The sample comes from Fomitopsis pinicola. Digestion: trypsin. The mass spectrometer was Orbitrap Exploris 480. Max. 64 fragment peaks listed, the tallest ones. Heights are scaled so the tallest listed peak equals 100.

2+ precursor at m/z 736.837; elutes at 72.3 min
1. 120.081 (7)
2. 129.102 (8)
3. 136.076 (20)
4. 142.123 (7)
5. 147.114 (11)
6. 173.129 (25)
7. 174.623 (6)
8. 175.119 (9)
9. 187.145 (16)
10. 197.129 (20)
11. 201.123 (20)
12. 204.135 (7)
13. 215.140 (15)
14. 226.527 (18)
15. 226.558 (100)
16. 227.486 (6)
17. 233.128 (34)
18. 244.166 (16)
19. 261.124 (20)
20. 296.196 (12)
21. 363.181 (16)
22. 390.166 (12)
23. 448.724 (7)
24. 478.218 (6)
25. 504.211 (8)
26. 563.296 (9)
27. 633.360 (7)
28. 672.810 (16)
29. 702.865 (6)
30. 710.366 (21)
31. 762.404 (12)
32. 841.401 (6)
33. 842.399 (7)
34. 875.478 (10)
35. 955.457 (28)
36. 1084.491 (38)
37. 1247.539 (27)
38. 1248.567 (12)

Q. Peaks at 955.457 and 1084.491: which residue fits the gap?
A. They sit 129.034 apart, and that matches glutamate (E) (residue mass 129.043).

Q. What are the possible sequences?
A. GAPYENMFTVGMR
Estimated confidence: secure, 99%

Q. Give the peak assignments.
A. imm F at 120.081, imm Y at 136.076, y1 at 175.119, y3 at 363.181, int PYE at 390.166, int PYEN at 504.211, y5 at 563.296, y11^2+ at 672.810, y6 at 710.366, y7 at 841.401, y8 at 955.457, y9 at 1084.491, y10 at 1247.539

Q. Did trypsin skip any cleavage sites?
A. Missed sites: 0.

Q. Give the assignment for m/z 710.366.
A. Ion: y6. m/z: 710.366. Corresponds to the last 6 residues (FTVGMR), charge 1+.